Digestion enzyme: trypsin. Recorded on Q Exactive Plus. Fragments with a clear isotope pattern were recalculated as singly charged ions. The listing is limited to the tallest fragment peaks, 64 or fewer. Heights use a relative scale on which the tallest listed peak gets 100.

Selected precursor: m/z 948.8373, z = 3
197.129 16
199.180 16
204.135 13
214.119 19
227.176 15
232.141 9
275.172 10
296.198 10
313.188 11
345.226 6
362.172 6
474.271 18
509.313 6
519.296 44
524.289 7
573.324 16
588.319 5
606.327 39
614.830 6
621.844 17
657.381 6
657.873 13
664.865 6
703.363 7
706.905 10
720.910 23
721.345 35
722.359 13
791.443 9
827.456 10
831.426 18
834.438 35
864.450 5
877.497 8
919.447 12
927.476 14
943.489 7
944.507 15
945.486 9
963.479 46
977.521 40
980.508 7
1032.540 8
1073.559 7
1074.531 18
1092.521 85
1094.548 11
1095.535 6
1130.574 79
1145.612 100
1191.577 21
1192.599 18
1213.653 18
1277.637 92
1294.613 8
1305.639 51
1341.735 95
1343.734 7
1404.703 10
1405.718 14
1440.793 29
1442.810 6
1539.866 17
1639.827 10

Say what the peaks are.
204.135 y2, 275.172 y3, 519.296 y5, 606.327 y6, 721.345 y7, 834.438 y8, 963.479 y9, 1092.521 y10, 1305.639 y12, 1404.703 y13, 227.176 b2, 791.443 b7, 977.521 b8, 1145.612 b10, 621.844 b11++, 1341.735 b12, 1440.793 b13, 720.910 b13++, 1539.866 b14, 827.456 b15++, 588.319 y6-H2O, 199.180 a2, 197.129 int(PV), 214.119 int(VN), 296.198 int(PVV), 313.188 int(VVN), 1405.718 y13 13C

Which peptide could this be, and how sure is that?
LLEQGIHWPAPVVVNVEEIDSPFAGK (prob. 0.99)

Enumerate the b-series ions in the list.
b2, b7, b8, b10, b11, b12, b13, b14 and b15.

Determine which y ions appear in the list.
y2, y3, y5, y6, y7, y8, y9, y10, y12 and y13.

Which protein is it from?
DNA ligase (ligA, A0A7H8UFQ3), residues 576 to 601.